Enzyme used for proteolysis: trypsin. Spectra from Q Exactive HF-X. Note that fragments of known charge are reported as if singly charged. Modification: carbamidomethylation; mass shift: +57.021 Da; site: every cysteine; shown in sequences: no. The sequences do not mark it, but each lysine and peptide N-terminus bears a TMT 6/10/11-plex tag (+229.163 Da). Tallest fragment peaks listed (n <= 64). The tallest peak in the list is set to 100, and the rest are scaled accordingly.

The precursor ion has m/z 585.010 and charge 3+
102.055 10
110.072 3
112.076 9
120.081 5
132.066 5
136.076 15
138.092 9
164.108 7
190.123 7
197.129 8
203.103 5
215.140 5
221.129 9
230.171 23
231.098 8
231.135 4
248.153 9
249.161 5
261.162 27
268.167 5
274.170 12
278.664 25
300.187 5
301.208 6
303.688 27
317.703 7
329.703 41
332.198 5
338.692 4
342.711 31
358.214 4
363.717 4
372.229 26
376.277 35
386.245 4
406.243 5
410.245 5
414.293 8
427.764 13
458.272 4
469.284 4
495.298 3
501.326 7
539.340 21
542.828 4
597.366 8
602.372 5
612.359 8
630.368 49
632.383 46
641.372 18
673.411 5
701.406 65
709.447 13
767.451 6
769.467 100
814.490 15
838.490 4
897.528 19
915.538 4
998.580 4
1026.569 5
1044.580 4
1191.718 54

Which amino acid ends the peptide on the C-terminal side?
K, that is, lysine.

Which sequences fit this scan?
  ALSEALTELGYK - 99%

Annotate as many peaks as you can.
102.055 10 immonium E
110.072 3 unassigned
112.076 9 unassigned
120.081 5 unassigned
132.066 5 unassigned
136.076 15 immonium Y
138.092 9 unassigned
164.108 7 unassigned
190.123 7 unassigned
197.129 8 unassigned
203.103 5 unassigned
215.140 5 unassigned
221.129 9 unassigned
230.171 23 tag ion
231.098 8 unassigned
231.135 4 unassigned
248.153 9 unassigned
249.161 5 unassigned
261.162 27 unassigned
268.167 5 unassigned
274.170 12 unassigned
278.664 25 unassigned
300.187 5 unassigned
301.208 6 b1
303.688 27 unassigned
317.703 7 unassigned
329.703 41 unassigned
332.198 5 unassigned
338.692 4 unassigned
342.711 31 unassigned
358.214 4 unassigned
363.717 4 unassigned
372.229 26 unassigned
376.277 35 y1
386.245 4 unassigned
406.243 5 unassigned
410.245 5 unassigned
414.293 8 b2
427.764 13 unassigned
458.272 4 unassigned
469.284 4 unassigned
495.298 3 unassigned
501.326 7 b3
539.340 21 y2
542.828 4 unassigned
597.366 8 unassigned
602.372 5 a4
612.359 8 b4-H2O
630.368 49 b4
632.383 46 unassigned
641.372 18 unassigned
673.411 5 a5
701.406 65 b5
709.447 13 y4
767.451 6 unassigned
769.467 100 unassigned
814.490 15 b6
838.490 4 y5
897.528 19 b7-H2O
915.538 4 b7
998.580 4 unassigned
1026.569 5 b8-H2O
1044.580 4 b8
1191.718 54 unassigned

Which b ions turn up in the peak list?
b1, b2, b3, b4, b5, b6, b7 and b8.

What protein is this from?
Serine hydroxymethyltransferase, cytosolic (SHMT1, P34896), residues 337 to 348.